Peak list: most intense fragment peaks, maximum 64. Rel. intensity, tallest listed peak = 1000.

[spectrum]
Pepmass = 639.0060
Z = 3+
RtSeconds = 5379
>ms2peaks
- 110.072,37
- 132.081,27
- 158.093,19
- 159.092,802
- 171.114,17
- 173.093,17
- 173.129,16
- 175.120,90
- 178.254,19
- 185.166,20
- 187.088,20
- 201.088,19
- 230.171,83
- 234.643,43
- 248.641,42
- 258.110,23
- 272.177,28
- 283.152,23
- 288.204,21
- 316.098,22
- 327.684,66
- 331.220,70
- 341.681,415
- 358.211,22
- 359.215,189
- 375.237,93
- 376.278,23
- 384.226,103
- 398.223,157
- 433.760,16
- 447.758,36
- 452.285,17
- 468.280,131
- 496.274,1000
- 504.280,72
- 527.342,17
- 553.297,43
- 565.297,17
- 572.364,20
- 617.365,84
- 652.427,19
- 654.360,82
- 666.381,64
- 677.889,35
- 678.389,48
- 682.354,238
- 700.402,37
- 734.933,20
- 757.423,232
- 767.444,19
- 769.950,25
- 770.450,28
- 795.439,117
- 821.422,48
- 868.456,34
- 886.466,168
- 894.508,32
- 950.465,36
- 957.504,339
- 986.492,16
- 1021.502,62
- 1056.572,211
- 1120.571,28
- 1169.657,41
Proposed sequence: [TMT6plex]-EHWLVAEGM[Oxidation]LESLR, 99%
Modifications: a TMT 6/10/11-plex tag on the N-terminus and oxidation on M9
Formula: C82[13C]4H136N21[15N]O25S
Precursor mass error: +4.7 ppm
Matched intensity: 86%
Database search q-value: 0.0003
Species: Desulfitobacterium hafniense
Neutral mass: 1913.996 Da
Order not shown by the fragments: G8-M9
Peak labels:
- y1+, 175.120
- y2+, 288.204
- y3+, 375.237
- y4+, 504.280
- y5+, 617.365
- y7+, 821.422
- y8+, 950.465
- y9+, 1021.502
- y10+, 1120.571
- b1+, 359.215
- b2+, 496.274
- b2++, 248.641
- b3+, 682.354
- b3++, 341.681
- b4+, 795.439
- b4++, 398.223
- b5+, 894.508
- b5++, 447.758
- y1-NH3+, 158.093
- y3-NH3+, 358.211
- y6-CH4SO+, 700.402
- y7-CH4SO+, 757.423
- y8-CH4SO+, 886.466
- y9-CH4SO+, 957.504
- y10-CH4SO+, 1056.572
- y11-CH4SO+, 1169.657
- a1+, 331.220
- a2+, 468.280
- a3+, 654.360
- a4+, 767.444
- internal VA, 171.114
- internal AE-CO, 173.093
- internal AE, 201.088
- internal AEG, 258.110
- H immonium, 110.072
- W immonium, 159.092
- whole tag, 230.171

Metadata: Species of origin: Desulfitobacterium hafniense DCB-2. The sample: strain: DCB-2; material: cells; extract: OFF-Gel peptide fraction; fraction: 03. Proteins were proteolysed with trypsin. For these measurements the instrument was Orbitrap Fusion Lumos and fragmentation was done by HCD.